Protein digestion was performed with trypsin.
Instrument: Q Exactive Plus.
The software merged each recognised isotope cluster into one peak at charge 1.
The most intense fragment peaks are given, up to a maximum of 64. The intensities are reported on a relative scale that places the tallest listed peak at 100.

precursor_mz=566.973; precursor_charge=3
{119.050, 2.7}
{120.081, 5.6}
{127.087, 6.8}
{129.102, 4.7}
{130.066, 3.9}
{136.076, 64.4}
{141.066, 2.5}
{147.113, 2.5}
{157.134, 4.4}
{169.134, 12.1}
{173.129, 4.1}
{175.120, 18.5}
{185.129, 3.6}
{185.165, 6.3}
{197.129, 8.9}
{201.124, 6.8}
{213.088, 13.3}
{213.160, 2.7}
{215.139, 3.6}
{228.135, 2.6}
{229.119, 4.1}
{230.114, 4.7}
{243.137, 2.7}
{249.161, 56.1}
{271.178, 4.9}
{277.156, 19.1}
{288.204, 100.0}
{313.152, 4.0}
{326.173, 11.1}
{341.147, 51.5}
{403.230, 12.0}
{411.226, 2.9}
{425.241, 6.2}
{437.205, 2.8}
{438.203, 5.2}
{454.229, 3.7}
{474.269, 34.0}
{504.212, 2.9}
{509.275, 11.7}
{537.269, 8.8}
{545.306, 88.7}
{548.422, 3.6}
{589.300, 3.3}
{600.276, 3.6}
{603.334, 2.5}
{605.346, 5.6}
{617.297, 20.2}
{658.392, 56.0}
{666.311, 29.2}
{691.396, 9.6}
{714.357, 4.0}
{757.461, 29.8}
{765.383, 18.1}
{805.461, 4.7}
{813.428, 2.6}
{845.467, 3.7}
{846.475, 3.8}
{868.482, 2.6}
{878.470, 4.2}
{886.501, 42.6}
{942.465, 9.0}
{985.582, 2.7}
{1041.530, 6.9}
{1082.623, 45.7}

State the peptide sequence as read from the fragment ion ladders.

The precursor appears at m/z 566.973 with charge 3+; its neutral mass is 1697.897 Da.

In the y series, reading runs from the C-terminus and begins at water plus a proton (19.018):
y1 175.120: +156.102 = R
y2 288.204: +113.084 = L/I
y3 403.230: +115.026 = D
y4 474.269: +71.039 = A
y5 545.306: +71.037 = A
y6 658.392: +113.086 = L/I
y7 757.461: +99.069 = V
y8 886.501: +129.040 = E
y9 985.582: +99.081 = V
y10 1082.623: +97.041 = P
The gap from the last y ion to the whole peptide (MH+) is 616.28, which corresponds to residues not identified by this step

b series, N-terminal residue first, counted from a proton (1.007):
b2 277.156: +276.149 = maybe L/I + Y; order not shown
b(n) 617.297: +340.141 = residues not identified by this step
b(n) 714.357: +97.060 = P
b(n) 813.428: +99.071 = V
b(n) 942.465: +129.037 = E
b(n) 1041.530: +99.065 = V

Putting the steps together: <gap 276.149><gap 340.141>PVEVLAADLR. This is not a full sequence. I and L are not distinguished.

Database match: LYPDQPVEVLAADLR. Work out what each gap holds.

276.149 = LY (calculated 276.147)
340.141 = PDQ (calculated 340.138)
Peptide mass: 1697.899 Da (calculated).

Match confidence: firm
Fragment annotation: [(288.204, "y(2)+"), (545.306, "y(5)+"), (136.076, "immonium Y"), (249.161, "a(2)+"), (658.392, "y(6)+"), (341.147, "PDQ internal"), (1082.623, "y(10)+"), (886.501, "y(8)+"), (474.269, "y(4)+"), (757.461, "y(7)+"), (666.311, "PDQPVE internal"), (617.297, "b(5)+"), (277.156, "b(2)+"), (175.120, "y(1)+"), (213.088, "PD internal"), (169.134, "PV-CO internal"), (403.230, "y(3)+"), (326.173, "PVE internal"), (942.465, "b(8)+"), (197.129, "PV internal"), (537.269, "PDQPV internal"), (1041.530, "b(9)+"), (201.124, "VE-CO internal"), (185.165, "VL-CO internal"), (425.241, "PVEV internal"), (438.203, "PDQP internal"), (271.178, "y(2)-NH3+"), (157.134, "LA-CO internal"), (229.119, "VE internal"), (714.357, "b(6)+"), (454.229, "QPVE internal"), (600.276, "b(5)-NH3+"), (185.129, "LA internal"), (589.300, "a(5)+"), (504.212, "YPDQ internal"), (985.582, "y(9)+"), (213.160, "VL internal"), (868.482, "y(8)-H2O+"), (813.428, "b(7)+")]